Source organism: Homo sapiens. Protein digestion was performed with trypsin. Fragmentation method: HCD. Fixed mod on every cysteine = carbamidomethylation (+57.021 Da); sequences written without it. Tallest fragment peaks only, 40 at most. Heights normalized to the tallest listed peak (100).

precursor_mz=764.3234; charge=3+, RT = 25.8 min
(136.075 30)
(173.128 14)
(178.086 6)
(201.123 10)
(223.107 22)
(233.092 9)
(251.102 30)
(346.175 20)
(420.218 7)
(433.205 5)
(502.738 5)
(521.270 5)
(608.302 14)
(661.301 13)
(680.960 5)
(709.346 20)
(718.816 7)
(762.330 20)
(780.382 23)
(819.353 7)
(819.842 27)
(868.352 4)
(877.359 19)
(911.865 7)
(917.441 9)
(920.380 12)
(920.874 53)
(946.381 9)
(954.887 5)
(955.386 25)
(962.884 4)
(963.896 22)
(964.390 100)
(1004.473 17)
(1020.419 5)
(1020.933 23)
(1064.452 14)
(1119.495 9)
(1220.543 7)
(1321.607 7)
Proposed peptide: YSISSDN[Deamidated]SDTTDSHATSTSASR, confident
Mods: deamidation on N7; Bonds covered: 18 of 21; Protein's organism: Homo sapiens; Measured neutral mass: 2289.948 Da
Fragment ions:
immonium Y: 136.08
internal SI-CO: 173.13
internal SI: 201.12
a2: 223.11
b2-H2O: 233.09
b2: 251.10
b3-H2O: 346.18
y4: 420.22
b4-H2O: 433.21
y10^2: 502.74
y5: 521.27
y6: 608.30
y13^2: 661.30
y20^3: 680.96
y7: 709.35
y14^2: 718.82
y15^2: 762.33
y8: 780.38
y16^2: 819.84
y17-H2O^2: 868.35
y17^2: 877.36
y18-H2O^2: 911.87
y9: 917.44
y18^2: 920.87
y19-H2O^2: 955.39
y19^2: 964.39
y10: 1004.47
y20^2: 1020.93
y21^2: 1064.45
y11: 1119.50
y12: 1220.54
y13: 1321.61